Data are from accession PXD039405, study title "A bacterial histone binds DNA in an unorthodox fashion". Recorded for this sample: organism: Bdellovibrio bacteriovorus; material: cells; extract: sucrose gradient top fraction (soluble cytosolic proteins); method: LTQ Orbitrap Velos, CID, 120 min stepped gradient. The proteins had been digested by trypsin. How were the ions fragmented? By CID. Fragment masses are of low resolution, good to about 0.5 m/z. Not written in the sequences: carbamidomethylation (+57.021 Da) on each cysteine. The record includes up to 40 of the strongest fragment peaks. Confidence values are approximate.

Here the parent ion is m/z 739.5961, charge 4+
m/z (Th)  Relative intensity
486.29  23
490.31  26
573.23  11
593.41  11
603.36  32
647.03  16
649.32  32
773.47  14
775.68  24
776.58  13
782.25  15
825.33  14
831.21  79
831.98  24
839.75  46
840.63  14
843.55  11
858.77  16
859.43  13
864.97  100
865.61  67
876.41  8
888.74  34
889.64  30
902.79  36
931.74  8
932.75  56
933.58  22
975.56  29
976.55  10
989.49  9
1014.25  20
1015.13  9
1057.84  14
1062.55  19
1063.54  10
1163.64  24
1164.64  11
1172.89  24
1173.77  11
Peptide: YSITM[Oxidation]DDSYSVQNFHVQSLTHPNQK (99%)
Modified residues: oxidation on M5 | Formula: C128H191N35O44S | Error: +1.6 ppm | Intensity explained: 44% | Protein match: Uncharacterized protein (B9G79_01850, A0A1Z3N4I8) | Species: Bdellovibrio bacteriovorus | Order not fixed by the main ion series: Y1-I3, S10-V11, N13-H21, P22-K25
Interpreted peaks: y4 at 486.29, y13++ at 775.68, y14++ +Q at 839.75, y16++ +SV at 932.75, y17++ +Y at 1014.25, y18++ +S at 1057.84, y20++ +DD at 1172.89, y20+++ at 782.25, y21+++ +M[Oxidation] at 831.21, y22+++ +T at 864.97, b15++ or y23+++ at 902.79